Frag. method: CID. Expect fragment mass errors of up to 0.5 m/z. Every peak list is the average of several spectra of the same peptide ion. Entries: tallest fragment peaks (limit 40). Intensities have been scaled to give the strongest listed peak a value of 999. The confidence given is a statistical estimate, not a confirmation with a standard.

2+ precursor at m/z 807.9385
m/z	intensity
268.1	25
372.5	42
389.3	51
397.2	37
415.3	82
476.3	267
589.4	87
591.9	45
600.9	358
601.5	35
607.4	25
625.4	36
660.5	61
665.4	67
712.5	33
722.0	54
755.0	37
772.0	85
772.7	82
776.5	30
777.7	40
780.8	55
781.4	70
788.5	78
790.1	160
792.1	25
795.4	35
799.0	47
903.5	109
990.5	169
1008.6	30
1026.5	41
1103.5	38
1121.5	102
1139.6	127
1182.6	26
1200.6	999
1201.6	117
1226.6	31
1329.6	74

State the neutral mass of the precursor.
Neutral mass = 2 × (m/z − 1.00728) = 1613.862 Da.

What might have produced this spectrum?
ATIEPLSDQALSTLR
Conf.: 99%

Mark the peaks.
268.1 [b3-18], 389.3 [y3], 397.2 [b4-18], 415.3 [b4], 476.3 [y4], 589.4 [y5], 591.9 [y11-18^2], 600.9 [y11^2], 607.4 [b6-18], 625.4 [b6], 660.5 [y6], 665.4 [y12^2], 712.5 [b7], 722.0 [y13^2], 772.7 [y14^2], 788.5 [y7], 799.0 [precursor-18^2], 903.5 [y8], 990.5 [y9], 1008.6 [b10-18], 1026.5 [b10], 1103.5 [y10], 1121.5 [b11-18], 1139.6 [b11], 1182.6 [y11-18], 1200.6 [y11], 1201.6 [y11 isotope], 1226.6 [b12], 1329.6 [y12]

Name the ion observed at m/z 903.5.
m/z 903.5 is due to y8, that is, the last 8 residues (DQALSTLR), charge 1+.

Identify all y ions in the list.
y3, y4, y5, y6, y7, y8, y9, y10, y11, y12, y13 and y14.